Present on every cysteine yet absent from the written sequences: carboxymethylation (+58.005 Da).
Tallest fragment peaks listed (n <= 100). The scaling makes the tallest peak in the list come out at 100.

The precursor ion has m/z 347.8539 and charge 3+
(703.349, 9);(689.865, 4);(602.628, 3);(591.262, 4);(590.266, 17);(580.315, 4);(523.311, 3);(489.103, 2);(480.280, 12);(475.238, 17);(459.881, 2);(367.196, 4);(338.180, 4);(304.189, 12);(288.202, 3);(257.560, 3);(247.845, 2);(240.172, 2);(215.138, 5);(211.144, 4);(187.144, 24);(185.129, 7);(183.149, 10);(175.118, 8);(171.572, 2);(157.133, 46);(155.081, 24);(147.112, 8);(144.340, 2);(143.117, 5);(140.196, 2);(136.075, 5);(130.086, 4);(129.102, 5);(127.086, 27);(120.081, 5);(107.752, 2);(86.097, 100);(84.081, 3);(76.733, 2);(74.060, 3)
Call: AIGPIDHYR
Certainty: 0.99
Modified residues: none | Chemical formula: C47H72N14O13 | Mass error: -0.4 ppm | Bond coverage: 6 of 8 | Observed mass: 1040.540 Da
Annotated peaks: 86.097: immonium L/I, 127.086: internal GP-CO, 136.075: immonium Y, 155.081: internal GP, 157.133: a2+, 175.118: y1+, 183.149: internal PI-CO, 185.129: b2+, 211.144: internal PI, 338.180: y2+, 475.238: y3+, 590.266: y4+, 703.349: y5+

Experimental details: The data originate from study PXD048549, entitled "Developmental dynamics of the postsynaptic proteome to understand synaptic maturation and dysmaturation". The study covers Callithrix jacchus and Mus musculus. Sample details: health: normal; time: adult; extract: postsynaptic density fraction. The protease here was trypsin. Measured on Q Exactive HF-X (HCD).